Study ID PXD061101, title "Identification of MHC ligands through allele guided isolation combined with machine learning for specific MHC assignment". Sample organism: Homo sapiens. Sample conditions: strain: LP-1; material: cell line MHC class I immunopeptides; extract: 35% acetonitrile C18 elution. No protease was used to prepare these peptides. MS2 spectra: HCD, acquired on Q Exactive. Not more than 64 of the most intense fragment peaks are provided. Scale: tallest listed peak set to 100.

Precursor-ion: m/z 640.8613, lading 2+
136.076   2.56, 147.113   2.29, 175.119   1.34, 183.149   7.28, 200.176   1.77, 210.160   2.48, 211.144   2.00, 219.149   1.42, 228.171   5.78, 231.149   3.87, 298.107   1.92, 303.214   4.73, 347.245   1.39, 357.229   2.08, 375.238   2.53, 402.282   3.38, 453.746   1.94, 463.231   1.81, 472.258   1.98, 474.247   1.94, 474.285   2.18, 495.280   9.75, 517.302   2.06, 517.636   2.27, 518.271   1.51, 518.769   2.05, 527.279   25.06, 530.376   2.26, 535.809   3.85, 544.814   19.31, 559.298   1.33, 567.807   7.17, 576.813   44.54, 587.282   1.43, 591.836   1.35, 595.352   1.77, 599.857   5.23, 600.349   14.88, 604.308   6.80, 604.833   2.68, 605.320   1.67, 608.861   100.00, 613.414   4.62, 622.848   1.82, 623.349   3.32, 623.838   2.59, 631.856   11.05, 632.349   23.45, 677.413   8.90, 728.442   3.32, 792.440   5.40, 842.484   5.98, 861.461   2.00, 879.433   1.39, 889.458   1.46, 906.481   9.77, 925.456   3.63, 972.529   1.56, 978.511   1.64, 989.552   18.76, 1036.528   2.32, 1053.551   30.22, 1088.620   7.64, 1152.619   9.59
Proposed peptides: {"KVFNDM[Oxidation]KVRK": "very strong, 99%"}
Molecular formula: C56H97N17O15S
Theoretical neutral mass: 1279.7071 Da
Error: +0.8 ppm
Backbone bonds with an ion: 9 of 9
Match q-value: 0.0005
Precursor neutral mass: 1279.708 Da
Peaks accounted for: precursor-CH4SO++ at 608.861, y9++ at 576.813, y8 at 1053.551, y8++ at 527.279, precursor-NH3++ at 632.349, y9-CH4SO++ at 544.814, y8-CH4SO at 989.552, precursor-H2O++ at 631.856, y7 at 906.481, y8-CH4SO++ at 495.280, y9 at 1152.619, y5 at 677.413, y9-CH4SO at 1088.620, b9++ at 567.807, b5 at 604.308, y7-CH4SO at 842.484, b2 at 228.171, y6 at 792.440, y2 at 303.214, y5-CH4SO at 613.414, y3 at 402.282, y6-CH4SO at 728.442, b3 at 375.238, b2-H2O at 210.160, y8-NH3 at 1036.528, y1 at 147.113, y4 at 530.376, b3-H2O at 357.229, y8-NH3++ at 518.769, b2-NH3 at 211.144, b4-NH3 at 472.258, y7++ at 453.746, a2 at 200.176, b8 at 978.511, y8-H2O++ at 518.271, y7-NH3 at 889.458, b5-NH3 at 587.282, a3 at 347.245, b7 at 879.433, b9-NH3++ at 559.298